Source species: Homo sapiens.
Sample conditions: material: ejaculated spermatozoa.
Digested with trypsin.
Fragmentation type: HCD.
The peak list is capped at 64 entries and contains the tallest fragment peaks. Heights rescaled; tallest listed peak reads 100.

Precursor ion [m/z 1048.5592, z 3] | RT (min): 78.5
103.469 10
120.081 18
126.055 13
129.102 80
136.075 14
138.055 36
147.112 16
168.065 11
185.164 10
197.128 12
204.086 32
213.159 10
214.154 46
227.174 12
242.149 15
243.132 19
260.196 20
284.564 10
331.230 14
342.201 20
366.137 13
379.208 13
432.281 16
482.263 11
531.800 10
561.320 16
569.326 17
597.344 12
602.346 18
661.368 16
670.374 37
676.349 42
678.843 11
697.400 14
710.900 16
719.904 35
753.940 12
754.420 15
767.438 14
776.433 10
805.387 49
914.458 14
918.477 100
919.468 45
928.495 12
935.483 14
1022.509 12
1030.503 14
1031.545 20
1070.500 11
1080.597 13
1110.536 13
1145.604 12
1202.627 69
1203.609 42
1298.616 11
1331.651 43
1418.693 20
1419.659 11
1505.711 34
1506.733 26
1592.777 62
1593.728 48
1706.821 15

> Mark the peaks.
[(918.477, "y8"), (129.102, "y1-H2O"), (1202.627, "y11"), (1592.777, "y15"), (805.387, "y7"), (214.154, "a2"), (1331.651, "y12"), (676.349, "y6"), (670.374, "b11^2"), (719.904, "b12^2"), (1505.711, "y14"), (342.201, "LEV internal"), (260.196, "y2"), (1418.693, "y13"), (1031.545, "y9"), (243.132, "EI internal"), (561.320, "y5"), (661.368, "b11-H2O^2"), (147.112, "y1"), (710.900, "b12-H2O^2"), (432.281, "y4"), (242.149, "b2"), (767.438, "b13-H2O^2"), (331.230, "y3"), (1080.597, "b9-NH3"), (597.344, "b10-NH3^2"), (227.174, "IL internal"), (1145.604, "y10"), (482.263, "b4-NH3"), (185.164, "VL-CO internal"), (213.159, "VL internal")]

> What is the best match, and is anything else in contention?
QLKEIEDKILEVLSSSEGNILEDETAIK - near certain

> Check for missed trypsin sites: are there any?
n = 2; after K3 and K8.